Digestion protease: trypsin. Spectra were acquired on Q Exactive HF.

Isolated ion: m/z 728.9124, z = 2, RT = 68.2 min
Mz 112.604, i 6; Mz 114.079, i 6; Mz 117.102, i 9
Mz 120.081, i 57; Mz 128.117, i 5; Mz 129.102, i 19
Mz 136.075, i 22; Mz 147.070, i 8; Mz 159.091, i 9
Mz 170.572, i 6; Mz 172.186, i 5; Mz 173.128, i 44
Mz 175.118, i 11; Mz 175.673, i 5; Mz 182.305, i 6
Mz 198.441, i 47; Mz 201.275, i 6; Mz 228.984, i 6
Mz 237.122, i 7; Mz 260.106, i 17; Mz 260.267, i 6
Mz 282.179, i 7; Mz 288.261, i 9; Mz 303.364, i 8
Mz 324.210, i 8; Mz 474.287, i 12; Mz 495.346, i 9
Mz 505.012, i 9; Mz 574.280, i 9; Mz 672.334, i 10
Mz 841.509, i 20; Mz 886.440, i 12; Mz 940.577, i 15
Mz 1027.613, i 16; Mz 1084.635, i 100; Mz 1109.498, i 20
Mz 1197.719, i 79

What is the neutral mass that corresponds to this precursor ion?
The m/z less the proton mass (1.00728), all multiplied by 2, is 1455.810 Da.

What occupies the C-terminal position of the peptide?
Arginine, i.e. R.

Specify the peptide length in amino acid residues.
13 residues long.

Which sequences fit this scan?
VC[Carbamidomethyl]LGSVLPTELIR
Match probability: 0.99

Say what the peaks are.
y1 (175.118); y7 (841.509); y8 (940.577); y9 (1027.613); y10 (1084.635); y11 (1197.719); b2 (260.106)

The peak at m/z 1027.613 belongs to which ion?
The signal at m/z 1027.613 corresponds to y9, namely the last 9 residues (SVLPTELIR), charge 1+.

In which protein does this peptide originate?
DUF2013 domain-containing protein (A0A3Q0KL88), residues 303 to 315.

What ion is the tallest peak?
m/z 1084.635 is due to y10, that is, the last 10 residues (GSVLPTELIR), charge 1+.

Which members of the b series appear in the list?
b2.